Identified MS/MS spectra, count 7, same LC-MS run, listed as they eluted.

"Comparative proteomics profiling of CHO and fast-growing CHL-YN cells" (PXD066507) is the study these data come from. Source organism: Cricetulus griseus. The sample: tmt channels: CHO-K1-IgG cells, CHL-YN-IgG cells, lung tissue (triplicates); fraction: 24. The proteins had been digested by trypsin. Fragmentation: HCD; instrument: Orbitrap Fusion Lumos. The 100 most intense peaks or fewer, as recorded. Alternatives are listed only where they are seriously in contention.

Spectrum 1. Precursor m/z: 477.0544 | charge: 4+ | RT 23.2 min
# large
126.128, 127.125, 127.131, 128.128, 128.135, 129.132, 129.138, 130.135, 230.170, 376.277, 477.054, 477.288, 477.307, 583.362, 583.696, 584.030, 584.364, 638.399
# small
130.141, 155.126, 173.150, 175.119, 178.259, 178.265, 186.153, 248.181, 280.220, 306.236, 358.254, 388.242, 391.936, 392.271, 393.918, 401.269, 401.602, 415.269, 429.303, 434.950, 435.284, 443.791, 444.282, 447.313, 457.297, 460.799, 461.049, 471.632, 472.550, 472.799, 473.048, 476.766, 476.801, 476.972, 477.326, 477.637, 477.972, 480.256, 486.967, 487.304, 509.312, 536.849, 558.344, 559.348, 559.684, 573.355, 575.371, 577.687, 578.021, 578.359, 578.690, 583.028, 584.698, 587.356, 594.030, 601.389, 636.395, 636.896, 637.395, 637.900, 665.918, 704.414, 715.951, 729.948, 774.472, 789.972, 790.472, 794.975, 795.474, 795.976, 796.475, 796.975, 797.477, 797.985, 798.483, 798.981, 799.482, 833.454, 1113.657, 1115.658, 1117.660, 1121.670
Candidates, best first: {"[TMT6plex]-K[TMT6plex]K[TMT6plex]QEEQAK[TMT6plex]": "99%"}
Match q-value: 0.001
What each peak is:
y1: 376.277
y2: 447.313
y3: 575.371
y4: 704.414
y5: 833.454
b3^3: 358.254
b4^3: 401.269
b5^2: 665.918
b5^3: 444.282
b6^2: 729.948
b6^3: 486.967
y2-18: 429.303
y3-17: 558.344
p-18^4: 472.550
p-17^4: 472.799
p^4: 477.054
whole tag: 230.170
reporter ion: 126.128
reporter ion: 127.125
reporter ion: 127.131
reporter ion: 128.128
reporter ion: 128.135
reporter ion: 129.132
reporter ion: 129.138
reporter ion: 130.135
reporter ion: 130.141
b4^3 iso1: 401.602
p-17^4 iso1: 473.048
p^4 iso1: 477.307
b6^3 iso1: 487.304

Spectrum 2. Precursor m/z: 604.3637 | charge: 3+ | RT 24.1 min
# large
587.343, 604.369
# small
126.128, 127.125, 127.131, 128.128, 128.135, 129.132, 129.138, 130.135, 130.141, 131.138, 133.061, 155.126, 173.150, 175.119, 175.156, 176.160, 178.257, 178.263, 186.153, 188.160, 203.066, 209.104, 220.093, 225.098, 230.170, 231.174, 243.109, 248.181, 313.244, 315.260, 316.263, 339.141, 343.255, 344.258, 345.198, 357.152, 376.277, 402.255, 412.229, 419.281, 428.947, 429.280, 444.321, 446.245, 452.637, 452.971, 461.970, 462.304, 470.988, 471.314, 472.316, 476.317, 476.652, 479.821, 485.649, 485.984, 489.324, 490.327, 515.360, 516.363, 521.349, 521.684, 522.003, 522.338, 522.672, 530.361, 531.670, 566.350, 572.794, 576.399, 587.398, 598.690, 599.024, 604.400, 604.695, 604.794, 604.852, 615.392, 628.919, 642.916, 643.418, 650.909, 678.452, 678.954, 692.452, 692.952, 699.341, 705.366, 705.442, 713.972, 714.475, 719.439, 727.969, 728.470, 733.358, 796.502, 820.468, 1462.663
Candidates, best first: {"[TMT6plex]-DK[TMT6plex]K[TMT6plex]PQVAHSN": "90%"}
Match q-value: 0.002
What each peak is:
y1: 133.061
y2: 220.093
y3: 357.152
b1: 345.198
b3^2: 530.361
b5^2: 642.916
b6^2: 692.452
b7^2: 727.969
b8^2: 796.502
y2-17: 203.066
y3-18: 339.141
p-17^3: 598.690
whole tag: 230.170
reporter ion: 126.128
reporter ion: 127.125
reporter ion: 127.131
reporter ion: 128.128
reporter ion: 128.135
reporter ion: 129.132
reporter ion: 129.138
reporter ion: 130.135
reporter ion: 130.141
reporter ion: 131.138
whole tag iso1: 231.174
p-17^3 iso1: 599.024
b5^2 iso1: 643.418
b6^2 iso1: 692.952
b7^2 iso1: 728.470

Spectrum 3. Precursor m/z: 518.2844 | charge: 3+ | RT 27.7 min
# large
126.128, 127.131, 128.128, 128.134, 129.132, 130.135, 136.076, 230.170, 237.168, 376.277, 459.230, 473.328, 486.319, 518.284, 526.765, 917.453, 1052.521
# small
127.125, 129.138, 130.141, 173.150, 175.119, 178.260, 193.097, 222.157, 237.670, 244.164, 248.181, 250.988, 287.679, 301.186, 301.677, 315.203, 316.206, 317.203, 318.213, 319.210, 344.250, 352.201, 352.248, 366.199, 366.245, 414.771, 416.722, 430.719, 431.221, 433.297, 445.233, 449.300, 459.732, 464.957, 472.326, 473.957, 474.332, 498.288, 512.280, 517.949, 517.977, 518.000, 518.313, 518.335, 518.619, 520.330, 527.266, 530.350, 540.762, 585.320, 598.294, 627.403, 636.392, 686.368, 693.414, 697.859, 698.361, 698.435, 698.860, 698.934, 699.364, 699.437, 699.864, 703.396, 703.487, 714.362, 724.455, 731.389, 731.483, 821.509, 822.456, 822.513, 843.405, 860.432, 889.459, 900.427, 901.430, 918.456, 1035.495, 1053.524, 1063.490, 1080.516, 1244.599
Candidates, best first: {"[TMT6plex]-RESEEGYPK[TMT6plex]": "99%"}
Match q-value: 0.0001
What each peak is:
y1: 376.277
y2: 473.328
y2^2: 237.168
y3: 636.392
y4: 693.414
y5: 822.456
b3^2: 301.677
b4: 731.389
b4^2: 366.199
b5: 860.432
b5^2: 430.719
b6: 917.453
b6^2: 459.230
b7: 1080.516
b7^2: 540.762
b2-17: 498.288
b3-17: 585.320
b4-17: 714.362
b5-17: 843.405
b6-17: 900.427
b7-17: 1063.490
a4: 703.396
a6: 889.459
a7: 1052.521
p-18^3: 512.280
p^3: 518.284
immonium Y: 136.076
whole tag: 230.170
reporter ion: 126.128
reporter ion: 127.125
reporter ion: 127.131
reporter ion: 128.128
reporter ion: 128.134
reporter ion: 129.132
reporter ion: 129.138
reporter ion: 130.135
reporter ion: 130.141
y2^2 iso1: 237.670
b5^2 iso1: 431.221
b6^2 iso1: 459.732
y2 iso1: 474.332
p^3 iso1: 518.619
b6-17 iso1: 901.430
b6 iso1: 918.456
a7 iso1: 1053.524

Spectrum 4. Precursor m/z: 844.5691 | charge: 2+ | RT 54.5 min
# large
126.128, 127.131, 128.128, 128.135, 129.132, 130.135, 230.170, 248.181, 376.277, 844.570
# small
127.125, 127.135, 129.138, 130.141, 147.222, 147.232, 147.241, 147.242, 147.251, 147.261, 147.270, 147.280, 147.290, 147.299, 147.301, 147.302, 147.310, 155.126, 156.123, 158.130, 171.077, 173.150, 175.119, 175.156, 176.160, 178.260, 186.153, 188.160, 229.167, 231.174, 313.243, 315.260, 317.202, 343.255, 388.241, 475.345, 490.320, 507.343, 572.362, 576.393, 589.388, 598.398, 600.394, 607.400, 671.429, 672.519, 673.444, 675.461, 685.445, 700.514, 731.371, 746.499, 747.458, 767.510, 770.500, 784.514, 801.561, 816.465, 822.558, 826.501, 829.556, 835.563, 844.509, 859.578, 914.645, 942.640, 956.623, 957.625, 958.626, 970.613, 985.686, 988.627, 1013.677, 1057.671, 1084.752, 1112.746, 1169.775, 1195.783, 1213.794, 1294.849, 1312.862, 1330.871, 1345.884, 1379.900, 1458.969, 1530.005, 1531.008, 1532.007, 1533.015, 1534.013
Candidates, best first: {"[TMT6plex]-IK[TMT6plex]EIAVTVK[TMT6plex]": "99%"}
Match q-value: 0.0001
What each peak is:
y1: 376.277
y2: 475.345
y3: 576.393
y4: 675.461
y5: 746.499
y6: 859.578
y7: 988.627
y8: 1345.884
y8^2: 673.444
b1: 343.255
b2: 700.514
b3: 829.556
b4: 942.640
b5: 1013.677
b5^2: 507.343
b6: 1112.746
b7: 1213.794
b7^2: 607.400
b8: 1312.862
y7-18: 970.613
b7-18: 1195.783
b7-18^2: 598.398
b8-18: 1294.849
a1: 315.260
a2: 672.519
a3: 801.561
a4: 914.645
a5: 985.686
a6: 1084.752
p-18^2: 835.563
p^2: 844.570
int(K[TMT6plex]EI): 600.394
int(K[TMT6plex]EIA): 671.429
whole tag: 230.170
reporter ion: 126.128
reporter ion: 127.125
reporter ion: 127.131
reporter ion: 127.135
reporter ion: 128.128
reporter ion: 128.135
reporter ion: 129.132
reporter ion: 129.138
reporter ion: 130.135
reporter ion: 130.141
whole tag iso1: 231.174

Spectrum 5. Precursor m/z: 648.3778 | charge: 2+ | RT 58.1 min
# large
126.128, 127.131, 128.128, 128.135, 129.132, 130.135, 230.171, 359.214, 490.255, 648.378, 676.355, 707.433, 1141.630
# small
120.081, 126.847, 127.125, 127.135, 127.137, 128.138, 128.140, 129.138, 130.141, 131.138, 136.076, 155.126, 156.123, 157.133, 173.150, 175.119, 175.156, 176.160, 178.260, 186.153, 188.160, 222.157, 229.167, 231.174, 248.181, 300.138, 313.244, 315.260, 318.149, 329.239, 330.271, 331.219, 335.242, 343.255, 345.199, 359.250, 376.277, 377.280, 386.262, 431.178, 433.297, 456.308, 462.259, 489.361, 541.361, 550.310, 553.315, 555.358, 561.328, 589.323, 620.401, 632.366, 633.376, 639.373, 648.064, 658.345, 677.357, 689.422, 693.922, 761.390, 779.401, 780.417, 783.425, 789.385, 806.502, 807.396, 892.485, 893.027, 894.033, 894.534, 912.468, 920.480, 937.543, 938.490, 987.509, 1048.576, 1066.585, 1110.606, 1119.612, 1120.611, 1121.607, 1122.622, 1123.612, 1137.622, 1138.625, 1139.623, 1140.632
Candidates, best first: {"[TMT6plex]-EMVSMLK[TMT6plex]": "99%"}
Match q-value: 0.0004
What each peak is:
y1: 376.277
y2: 489.361
y3: 620.401
y4: 707.433
y5: 806.502
y6: 937.543
b1: 359.214
b2: 490.255
b3: 589.323
b4: 676.355
b5: 807.396
b6: 920.480
y1-17: 359.250
y4-18: 689.422
b4-18: 658.345
b5-18: 789.385
a1: 331.219
a2: 462.259
a3: 561.328
a5: 779.401
a6: 892.485
p-18^2: 639.373
p^2: 648.378
int(MVS-18): 300.138
int(MVS): 318.149
whole tag: 230.171
reporter ion: 126.128
reporter ion: 127.125
reporter ion: 127.131
reporter ion: 127.135
reporter ion: 127.137
reporter ion: 128.128
reporter ion: 128.135
reporter ion: 128.138
reporter ion: 128.140
reporter ion: 129.132
reporter ion: 129.138
reporter ion: 130.135
reporter ion: 130.141
reporter ion: 131.138
whole tag iso1: 231.174
y1 iso1: 377.280
b4 iso1: 677.357

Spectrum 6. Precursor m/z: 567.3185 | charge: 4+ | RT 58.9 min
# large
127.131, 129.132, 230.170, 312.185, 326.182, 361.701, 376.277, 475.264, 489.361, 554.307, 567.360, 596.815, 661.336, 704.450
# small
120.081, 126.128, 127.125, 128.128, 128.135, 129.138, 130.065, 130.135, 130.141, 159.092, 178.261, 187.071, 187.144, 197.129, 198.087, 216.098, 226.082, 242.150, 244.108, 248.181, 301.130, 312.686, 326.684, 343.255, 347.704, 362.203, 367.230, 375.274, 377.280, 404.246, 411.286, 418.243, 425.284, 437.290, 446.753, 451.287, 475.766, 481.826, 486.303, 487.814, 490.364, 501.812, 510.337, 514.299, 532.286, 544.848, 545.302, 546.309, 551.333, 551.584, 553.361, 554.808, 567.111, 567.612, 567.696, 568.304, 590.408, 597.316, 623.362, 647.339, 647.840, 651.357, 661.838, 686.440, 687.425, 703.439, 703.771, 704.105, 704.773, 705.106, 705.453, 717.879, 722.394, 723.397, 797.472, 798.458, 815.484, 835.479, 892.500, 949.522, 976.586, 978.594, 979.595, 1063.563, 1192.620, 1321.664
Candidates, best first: {"[TMT6plex]-HFHALGGWGELQNTIK[TMT6plex]": "99%"}
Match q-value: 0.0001
What each peak is:
y1: 376.277
y2: 489.361
y3: 590.408
y4: 704.450
y15^4: 475.766
b1: 367.230
b2: 514.299
b3: 651.357
b3^2: 326.182
b4: 722.394
b4^2: 361.701
b5: 835.479
b5^2: 418.243
b6: 892.500
b6^2: 446.753
b7: 949.522
b7^2: 475.264
b9: 1192.620
b9^2: 596.815
b10: 1321.664
b10^2: 661.336
b11^2: 717.879
y4-18: 686.440
y4-17: 687.425
y5-17: 815.484
a2: 486.303
a3: 623.362
int(GE): 187.071
int(NT-18): 198.087
int(NT): 216.098
int(LQ): 242.150
int(GW): 244.108
int(GGW): 301.130
immonium F: 120.081
immonium W: 159.092
whole tag: 230.170
reporter ion: 126.128
reporter ion: 127.125
reporter ion: 127.131
reporter ion: 128.128
reporter ion: 128.135
reporter ion: 129.132
reporter ion: 129.138
reporter ion: 130.135
reporter ion: 130.141
b3^2 iso1: 326.684
b4^2 iso1: 362.203
y1 iso1: 377.280
y2 iso1: 490.364
b9^2 iso1: 597.316
b10^2 iso1: 661.838
y4 iso1: 705.453
b4 iso1: 723.397

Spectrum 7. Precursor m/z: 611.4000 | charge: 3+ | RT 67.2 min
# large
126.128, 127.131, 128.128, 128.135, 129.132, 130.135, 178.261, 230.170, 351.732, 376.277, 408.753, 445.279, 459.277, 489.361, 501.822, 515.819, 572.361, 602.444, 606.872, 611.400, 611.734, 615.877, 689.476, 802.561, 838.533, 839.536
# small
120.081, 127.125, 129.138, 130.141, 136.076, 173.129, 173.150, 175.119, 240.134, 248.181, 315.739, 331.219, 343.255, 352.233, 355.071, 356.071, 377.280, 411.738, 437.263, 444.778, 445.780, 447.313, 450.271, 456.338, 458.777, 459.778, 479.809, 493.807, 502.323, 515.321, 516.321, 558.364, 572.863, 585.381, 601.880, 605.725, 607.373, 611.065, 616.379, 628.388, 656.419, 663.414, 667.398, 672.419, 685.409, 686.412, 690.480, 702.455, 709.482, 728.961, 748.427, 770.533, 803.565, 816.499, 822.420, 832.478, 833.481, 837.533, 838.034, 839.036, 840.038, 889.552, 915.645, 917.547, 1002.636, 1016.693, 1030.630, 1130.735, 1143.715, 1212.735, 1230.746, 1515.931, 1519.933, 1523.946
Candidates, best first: {"[TMT6plex]-K[TMT6plex]DNTLLSLLK[TMT6plex]": "99%"}
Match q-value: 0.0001
What each peak is:
y1: 376.277
y2: 489.361
y3: 602.444
y4: 689.476
y5: 802.561
y6: 915.645
y7: 1016.693
y8: 1130.735
b2: 702.455
b2^2: 351.732
b3: 816.499
b3^2: 408.753
b4: 917.547
b4^2: 459.277
b5: 1030.630
b5^2: 515.819
b6: 1143.715
b6^2: 572.361
b7: 1230.746
b7^2: 615.877
b8^2: 672.419
b9^2: 728.961
b4-18^2: 450.271
b7-18: 1212.735
b7-18^2: 606.872
b8-18^2: 663.414
a4: 889.552
a5: 1002.636
p-17^3: 605.725
p^3: 611.400
whole tag: 230.170
reporter ion: 126.128
reporter ion: 127.125
reporter ion: 127.131
reporter ion: 128.128
reporter ion: 128.135
reporter ion: 129.132
reporter ion: 129.138
reporter ion: 130.135
reporter ion: 130.141
b2^2 iso1: 352.233
y1 iso1: 377.280
b4^2 iso1: 459.778
b5^2 iso1: 516.321
b6^2 iso1: 572.863
b7-18^2 iso1: 607.373
p^3 iso1: 611.734
b7^2 iso1: 616.379
y4 iso1: 690.480
y5 iso1: 803.565